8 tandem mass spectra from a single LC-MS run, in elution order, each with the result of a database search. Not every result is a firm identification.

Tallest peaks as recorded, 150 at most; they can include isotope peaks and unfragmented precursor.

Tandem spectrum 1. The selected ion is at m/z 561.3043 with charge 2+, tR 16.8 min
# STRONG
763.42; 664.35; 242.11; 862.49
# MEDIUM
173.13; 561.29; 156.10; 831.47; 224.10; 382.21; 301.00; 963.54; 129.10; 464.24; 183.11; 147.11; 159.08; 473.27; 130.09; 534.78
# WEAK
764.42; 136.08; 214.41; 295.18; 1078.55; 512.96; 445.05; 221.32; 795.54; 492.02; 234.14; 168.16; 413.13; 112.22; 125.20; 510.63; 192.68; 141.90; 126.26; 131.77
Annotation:
* 147.11 = y1
* 234.14 = y2
* 464.24 = y4
* 664.35 = y5
* 763.42 = y6
* 382.21 = y6 2+
* 862.49 = y7
* 963.54 = y8
* 159.08 = b2
* 129.10 = y1-H2O
* 130.09 = y1-NH3
* 473.27 = y8-H2O 2+
* 242.11 = b3-H2O
* 764.42 = y6 isotope
Top candidate: GTTVVK[Lactyl]ETSK (prob. 75%)

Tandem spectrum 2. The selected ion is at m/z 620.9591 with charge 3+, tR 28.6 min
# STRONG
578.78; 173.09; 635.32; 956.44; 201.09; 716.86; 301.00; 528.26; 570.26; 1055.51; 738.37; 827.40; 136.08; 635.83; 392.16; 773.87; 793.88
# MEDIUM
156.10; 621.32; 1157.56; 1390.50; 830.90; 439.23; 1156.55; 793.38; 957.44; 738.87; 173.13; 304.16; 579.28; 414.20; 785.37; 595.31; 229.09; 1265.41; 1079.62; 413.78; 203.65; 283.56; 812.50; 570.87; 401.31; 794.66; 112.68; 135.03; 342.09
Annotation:
* 304.16 = y2
* 570.26 = y4
* 827.40 = y6
* 414.20 = y6 2+
* 956.44 = y7
* 1055.51 = y8
* 528.26 = y8 2+
* 1156.55 = y9
* 578.78 = y9 2+
* 635.32 = y10 2+
* 716.86 = y11 2+
* 773.87 = y12 2+
* 830.90 = y13 2+
* 201.09 = b2
* 173.09 = a2
* 229.09 = int. NN
* 392.16 = int. NNY
* 136.08 = Imm-Y
* 579.28 = y9 2+ isotope
* 635.83 = y10 2+ isotope
* 957.44 = y7 isotope
* 1157.56 = y9 isotope
Top candidate: AENNYLTVEGK[Lactyl]HEER (prob. 85%)
Modifications: lactylation on K11 | Formula: C78H121N23O30 | Order not fixed by the main ion series: A1-E2, G10-K11, H12-E13, E14-R15

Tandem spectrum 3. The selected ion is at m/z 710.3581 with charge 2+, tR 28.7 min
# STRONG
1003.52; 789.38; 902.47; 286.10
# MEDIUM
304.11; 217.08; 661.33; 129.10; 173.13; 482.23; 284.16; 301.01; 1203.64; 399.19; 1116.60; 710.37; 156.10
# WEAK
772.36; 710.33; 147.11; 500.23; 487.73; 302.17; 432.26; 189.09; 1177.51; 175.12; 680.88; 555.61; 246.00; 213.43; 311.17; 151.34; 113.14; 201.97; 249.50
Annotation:
* 175.12 = y1
* 432.26 = y3
* 661.33 = y5
* 789.38 = y6
* 902.47 = y7
* 1003.52 = y8
* 1116.60 = y9
* 1203.64 = y10
* 217.08 = b2
* 304.11 = b3
* 772.36 = y6-NH3
* 286.10 = b3-H2O
* 399.19 = b4-H2O
* 500.23 = b5-H2O
* 189.09 = a2
* 284.16 = int. SIT-H2O
* 302.17 = int. SIT
Top candidate: SESITIQNDK[Lactyl]GR (prob. 90%)
Modifications: lactylation on K10 | Formula: C57H98N18O24 | Order not fixed by the main ion series: S1-E2, N8-D9, K10-G11

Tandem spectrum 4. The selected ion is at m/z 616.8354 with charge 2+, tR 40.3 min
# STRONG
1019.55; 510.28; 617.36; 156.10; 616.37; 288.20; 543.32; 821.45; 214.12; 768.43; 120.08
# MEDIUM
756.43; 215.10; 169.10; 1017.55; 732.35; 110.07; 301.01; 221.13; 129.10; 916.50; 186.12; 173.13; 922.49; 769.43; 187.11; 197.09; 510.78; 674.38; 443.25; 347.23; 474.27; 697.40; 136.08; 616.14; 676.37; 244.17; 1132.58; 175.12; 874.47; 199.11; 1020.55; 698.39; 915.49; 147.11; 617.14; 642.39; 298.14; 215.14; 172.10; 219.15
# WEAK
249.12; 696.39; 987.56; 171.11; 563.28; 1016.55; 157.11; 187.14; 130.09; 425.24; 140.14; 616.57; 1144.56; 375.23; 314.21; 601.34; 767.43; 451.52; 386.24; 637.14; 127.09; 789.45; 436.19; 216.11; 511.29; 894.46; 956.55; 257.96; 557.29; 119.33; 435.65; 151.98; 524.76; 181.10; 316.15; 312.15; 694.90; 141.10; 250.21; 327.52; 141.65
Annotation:
* 175.12 = y1
* 288.20 = y2
* 474.27 = y4
* 674.38 = y5
* 821.45 = y6
* 922.49 = y7
* 1019.55 = y8
* 510.28 = y8 2+
* 214.12 = b2
* 197.09 = b2-NH3
* 186.12 = a2
* 732.35 = int. PTFK[Lactyl]AD
* 120.08 = Imm-F
* 510.78 = y8 2+ isotope
* 1020.55 = y8 isotope
Top candidate: VNPTFK[Lactyl]ADLR (prob. 90%)
Modifications: lactylation on K6 | Formula: C55H89N15O17 | Order not fixed by the main ion series: V1-N2, A7-D8

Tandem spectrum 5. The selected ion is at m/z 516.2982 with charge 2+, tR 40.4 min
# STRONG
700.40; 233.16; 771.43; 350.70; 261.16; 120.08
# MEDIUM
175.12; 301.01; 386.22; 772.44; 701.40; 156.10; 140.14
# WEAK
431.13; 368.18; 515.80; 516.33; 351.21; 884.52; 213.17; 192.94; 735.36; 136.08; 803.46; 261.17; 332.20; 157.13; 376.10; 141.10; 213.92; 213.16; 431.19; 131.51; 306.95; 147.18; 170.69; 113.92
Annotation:
* 175.12 = y1
* 700.40 = y5
* 350.70 = y5 2+
* 771.43 = y6
* 386.22 = y6 2+
* 884.52 = y7
* 261.16 = b2
* 332.20 = b3
* 233.16 = a2
* 120.08 = Imm-F
* 351.21 = y5 2+ isotope
* 701.40 = y5 isotope
* 772.44 = y6 isotope
Top candidate: FLAPK[Lactyl]IDR (prob. 85%)
Modifications: lactylation on K5 | Formula: C48H78N12O13 | Order not fixed by the main ion series: P4-D7

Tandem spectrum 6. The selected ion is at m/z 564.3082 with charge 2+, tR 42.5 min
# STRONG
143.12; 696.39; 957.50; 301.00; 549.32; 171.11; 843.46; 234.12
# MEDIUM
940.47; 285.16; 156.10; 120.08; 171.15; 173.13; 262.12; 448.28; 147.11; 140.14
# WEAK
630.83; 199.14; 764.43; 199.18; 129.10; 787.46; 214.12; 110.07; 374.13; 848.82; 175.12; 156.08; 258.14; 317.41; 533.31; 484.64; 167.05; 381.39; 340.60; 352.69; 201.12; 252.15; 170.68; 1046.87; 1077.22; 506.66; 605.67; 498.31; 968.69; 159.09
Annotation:
* 147.11 = y1
* 448.28 = y3
* 549.32 = y4
* 696.39 = y5
* 843.46 = y6
* 957.50 = y7
* 171.11 = b2
* 285.16 = b3
* 129.10 = y1-H2O
* 940.47 = y7-NH3
* 143.12 = a2
* 214.12 = int. VN
* 234.12 = int. NF-CO
* 262.12 = int. NF
* 120.08 = Imm-F
Top candidate: AVNFFTK[Lactyl]TK (prob. 90%)
Modifications: lactylation on K7 | Formula: C53H82N12O15 | Order not fixed by the main ion series: A1-V2, K7-T8

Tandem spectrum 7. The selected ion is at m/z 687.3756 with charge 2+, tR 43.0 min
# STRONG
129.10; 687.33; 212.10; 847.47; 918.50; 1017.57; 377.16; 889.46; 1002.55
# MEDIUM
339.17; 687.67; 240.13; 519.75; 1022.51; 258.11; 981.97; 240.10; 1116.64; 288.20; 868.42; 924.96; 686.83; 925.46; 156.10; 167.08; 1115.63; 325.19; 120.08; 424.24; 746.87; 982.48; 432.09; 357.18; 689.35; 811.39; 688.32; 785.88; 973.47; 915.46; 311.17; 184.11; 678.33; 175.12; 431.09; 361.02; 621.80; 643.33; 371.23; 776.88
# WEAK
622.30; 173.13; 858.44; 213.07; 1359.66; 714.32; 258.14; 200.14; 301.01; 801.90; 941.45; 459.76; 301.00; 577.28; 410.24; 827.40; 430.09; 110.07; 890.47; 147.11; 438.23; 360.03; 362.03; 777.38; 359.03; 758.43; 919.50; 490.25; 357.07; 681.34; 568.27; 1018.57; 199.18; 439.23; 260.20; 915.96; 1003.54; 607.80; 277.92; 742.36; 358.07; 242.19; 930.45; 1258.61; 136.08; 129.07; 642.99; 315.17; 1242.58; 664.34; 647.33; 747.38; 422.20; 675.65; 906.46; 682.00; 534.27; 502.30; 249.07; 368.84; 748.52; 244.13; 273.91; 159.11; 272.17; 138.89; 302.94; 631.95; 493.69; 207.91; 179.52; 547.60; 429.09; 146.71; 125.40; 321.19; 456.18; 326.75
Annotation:
* 175.12 = y1
* 847.47 = y6
* 424.24 = y6 2+
* 918.50 = y7
* 459.76 = y7 2+
* 1017.57 = y8
* 1116.64 = y9
* 258.11 = b2
* 357.18 = b3
* 240.10 = b2-H2O
* 339.17 = b3-H2O
* 438.23 = b4-H2O
* 120.08 = Imm-F
* 919.50 = y7 isotope
* 1018.57 = y8 isotope
Top candidate: EQVVAPK[Lactyl]FVER (prob. 85%)
Modifications: lactylation on K7 | Formula: C62H100N16O19 | Order not fixed by the main ion series: E1-Q2, P6-E10

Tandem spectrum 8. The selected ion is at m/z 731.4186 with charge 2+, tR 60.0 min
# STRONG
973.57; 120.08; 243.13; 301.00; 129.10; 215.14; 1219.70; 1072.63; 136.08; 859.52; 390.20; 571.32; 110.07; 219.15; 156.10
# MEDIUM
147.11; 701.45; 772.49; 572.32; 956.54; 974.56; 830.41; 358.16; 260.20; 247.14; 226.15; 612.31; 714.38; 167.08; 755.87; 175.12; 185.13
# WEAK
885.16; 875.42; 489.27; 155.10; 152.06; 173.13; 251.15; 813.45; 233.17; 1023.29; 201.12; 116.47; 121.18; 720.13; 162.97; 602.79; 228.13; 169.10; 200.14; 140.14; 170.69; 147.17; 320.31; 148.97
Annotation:
* 147.11 = y1
* 260.20 = y2
* 701.45 = y5
* 772.49 = y6
* 859.52 = y7
* 973.57 = y8
* 1072.63 = y9
* 1219.70 = y10
* 243.13 = b2
* 390.20 = b3
* 489.27 = b4
* 129.10 = y1-H2O
* 956.54 = y8-NH3
* 215.14 = a2
* 219.15 = int. FV-CO
* 247.14 = int. FV
* 120.08 = Imm-F
* 974.56 = y8 isotope
Top candidate: LEFVNSAK[Lactyl]QLLK (prob. 90%)
Modifications: lactylation on K8 | Formula: C67H112N16O20 | Order not fixed by the main ion series: L1-E2, K8-L10

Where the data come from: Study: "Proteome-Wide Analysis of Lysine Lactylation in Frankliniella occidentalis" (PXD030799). The sample under study is from Frankliniella sp. BIOUG14947-G11. Survey of lysine lactylation across the proteome of the western flower thrips, a vector of plant viruses. Whole thrips proteins were digested and lactylated peptides were enriched with an anti-lactyllysine antibody; there are no experimental groups. Sample conditions: material: whole insect; extract: anti-lactyllysine immunoaffinity enrichment. The protease used was trypsin. Which instrument and fragmentation? Q Exactive HF and HCD.